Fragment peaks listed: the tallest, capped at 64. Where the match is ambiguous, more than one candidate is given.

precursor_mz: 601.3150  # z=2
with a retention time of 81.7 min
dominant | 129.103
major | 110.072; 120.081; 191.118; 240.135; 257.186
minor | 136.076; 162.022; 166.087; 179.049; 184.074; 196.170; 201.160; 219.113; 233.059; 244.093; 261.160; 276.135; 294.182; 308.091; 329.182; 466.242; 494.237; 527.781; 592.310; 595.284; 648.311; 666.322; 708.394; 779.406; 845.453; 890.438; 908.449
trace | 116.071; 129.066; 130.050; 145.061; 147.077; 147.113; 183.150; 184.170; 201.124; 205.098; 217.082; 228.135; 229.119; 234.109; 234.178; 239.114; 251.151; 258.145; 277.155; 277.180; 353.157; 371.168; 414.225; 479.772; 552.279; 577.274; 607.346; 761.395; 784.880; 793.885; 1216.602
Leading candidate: AGDLHTALEKF 99%
Mods: none
Bonds covered: 9 of 10
Measured neutral mass: 1200.615 Da
Order not shown by the fragments: A1-G2
Peak assignments: 110.072 -> immonium H, 120.081 -> immonium F, 129.066 -> b2, 166.087 -> y1, 244.093 -> b3, 277.155 -> y2-NH3, 294.182 -> y2, 414.225 -> y7-H2O++, 466.242 -> a5, 479.772 -> y8++, 494.237 -> b5, 577.274 -> b6-H2O, 592.310 -> precursor-H2O++, 595.284 -> b6, 607.346 -> y5, 648.311 -> b7-H2O, 666.322 -> b7, 708.394 -> y6, 761.395 -> b8-H2O, 779.406 -> b8, 845.453 -> y7, 890.438 -> b9-H2O, 908.449 -> b9

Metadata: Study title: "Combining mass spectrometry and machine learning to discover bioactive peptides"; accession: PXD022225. Sampled organism(s): Mus musculus. There was no protease digestion in this experiment. Peptides were fragmented with HCD.